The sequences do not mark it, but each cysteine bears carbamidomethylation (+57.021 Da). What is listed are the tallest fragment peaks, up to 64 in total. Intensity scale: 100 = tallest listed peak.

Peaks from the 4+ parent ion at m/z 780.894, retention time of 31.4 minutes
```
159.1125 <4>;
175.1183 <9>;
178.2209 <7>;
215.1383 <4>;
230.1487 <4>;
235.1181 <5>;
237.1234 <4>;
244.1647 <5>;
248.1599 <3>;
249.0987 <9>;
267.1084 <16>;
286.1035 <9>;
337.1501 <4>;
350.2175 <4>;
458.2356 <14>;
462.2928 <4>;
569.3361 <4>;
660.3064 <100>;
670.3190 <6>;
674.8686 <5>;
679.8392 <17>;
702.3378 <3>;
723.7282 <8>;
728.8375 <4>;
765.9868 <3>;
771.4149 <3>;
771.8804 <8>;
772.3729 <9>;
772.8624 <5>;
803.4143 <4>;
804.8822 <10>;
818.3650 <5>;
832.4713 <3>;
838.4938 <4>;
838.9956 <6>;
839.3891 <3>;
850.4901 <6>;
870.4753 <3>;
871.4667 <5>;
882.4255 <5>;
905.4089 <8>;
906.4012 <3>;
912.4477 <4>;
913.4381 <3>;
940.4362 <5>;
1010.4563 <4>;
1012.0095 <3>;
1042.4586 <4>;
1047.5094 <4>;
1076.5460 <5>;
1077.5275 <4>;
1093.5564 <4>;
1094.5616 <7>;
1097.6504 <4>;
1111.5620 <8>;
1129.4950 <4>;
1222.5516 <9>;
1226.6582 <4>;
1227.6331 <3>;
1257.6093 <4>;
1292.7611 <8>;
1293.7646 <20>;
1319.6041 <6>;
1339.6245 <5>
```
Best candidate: HPELTKPPPLMAAEPTAPLSHSASSDPADR
Conf.: 90%
Next best: none close
Molecular formula: C135H214N38O45S
Calculated monoisotopic mass: 3119.5346 Da
Intensity explained: 37%
Bond coverage: 11 of 29
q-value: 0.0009
Protein: TBC1 domain family member 24 (TBC1D24, Q9ULP9)
Residues: 449-478
Protein's organism: Homo sapiens
Stretches of unproven order: H1-P2, E3-M11, A12-E14, P15-A17, P18-L19, A23-S24, S25-D26, P27-D29
Annotation:
ion	m/z
y1	175.1183
b2	235.1181
y4	458.2356
y6	660.3064
y13(2+)	670.3190
y16(2+)	804.8822
y8	818.3650
y9	905.4089
y19(2+)	940.4362
y10	1042.4586
y11	1129.4950
y13	1339.6245

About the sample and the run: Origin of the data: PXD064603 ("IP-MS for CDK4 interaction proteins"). The sample originates from Homo sapiens. Sample details: strain: HEK-293T; material: cells; genotype: Flag-CDK4 overexpression; treatment: anti-Flag immunoprecipitation; time: 48 h after transfection; extract: Flag M2-agarose pull-down, SDS-PAGE. Digestion: trypsin. Note that the data were acquired on Orbitrap Fusion Lumos with HCD fragmentation.